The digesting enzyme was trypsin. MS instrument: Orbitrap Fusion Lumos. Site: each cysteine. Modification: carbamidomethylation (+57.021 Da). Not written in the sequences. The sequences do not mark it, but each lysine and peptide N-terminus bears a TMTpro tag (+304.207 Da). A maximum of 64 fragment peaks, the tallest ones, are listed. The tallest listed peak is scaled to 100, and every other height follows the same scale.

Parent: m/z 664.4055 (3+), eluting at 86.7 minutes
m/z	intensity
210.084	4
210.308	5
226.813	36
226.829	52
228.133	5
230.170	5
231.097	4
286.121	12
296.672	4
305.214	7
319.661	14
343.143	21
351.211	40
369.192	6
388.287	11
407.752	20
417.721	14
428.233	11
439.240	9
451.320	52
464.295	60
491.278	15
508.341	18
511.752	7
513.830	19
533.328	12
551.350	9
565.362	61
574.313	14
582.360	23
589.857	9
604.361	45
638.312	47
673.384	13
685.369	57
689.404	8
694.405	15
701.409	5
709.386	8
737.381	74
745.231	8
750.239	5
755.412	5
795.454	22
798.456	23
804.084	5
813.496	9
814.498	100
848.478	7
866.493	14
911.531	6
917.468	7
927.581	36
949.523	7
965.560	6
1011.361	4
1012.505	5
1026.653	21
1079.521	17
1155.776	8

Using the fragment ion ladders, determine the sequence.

For precursor m/z 664.4055 and charge 3+: neutral mass 1990.195 Da.

y series, read from the C-terminus, beginning at water plus a proton (19.018):
y1 451.320: +432.302 = K(+304.21)
y2 508.341: +57.021 = G
y3 565.362: +57.021 = G
y4 694.405: +129.043 = tentatively E
y5 795.454: +101.049 = T
y6 866.493: +71.039 = A
y7 965.560: +99.067 = V
Remaining mass between the last y ion and MH+: 1025.64 = a gap that this step does not resolve

The b series is read from the N-terminus and starts from a proton (1.007):
b2 533.328: +532.321 = perhaps D + L/I, or E + V, after taking off the terminal +304.21 (order unknown)
b3 604.361: +71.033 = A
b4 701.409: +97.048 = P
b5 814.498: +113.089 = L/I
b6 927.581: +113.083 = L/I
b7 1026.653: +99.072 = V

Combined: [532.321 Da]APLLVVAT[129.043 Da]GGK. These steps give only the mass of each gap. Leu and Ile weigh the same, so both are written L.

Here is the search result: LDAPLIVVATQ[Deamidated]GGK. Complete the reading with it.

532.321: [TMTpro]-LD, 532.318 by calculation
129.043: Q[Deamidated], 129.043 by calculation
Calculated mass 1990.196 Da; observed 1990.195 Da.

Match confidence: very strong, 99%
What each peak is:
m/z 451.320: y1
m/z 508.341: y2
m/z 565.362: y3
m/z 694.405: y4
m/z 795.454: y5
m/z 866.493: y6
m/z 965.560: y7
m/z 533.328: b2
m/z 604.361: b3
m/z 701.409: b4
m/z 814.498: b5
m/z 927.581: b6
m/z 1026.653: b7
m/z 848.478: y6-H2O
m/z 305.214: whole tag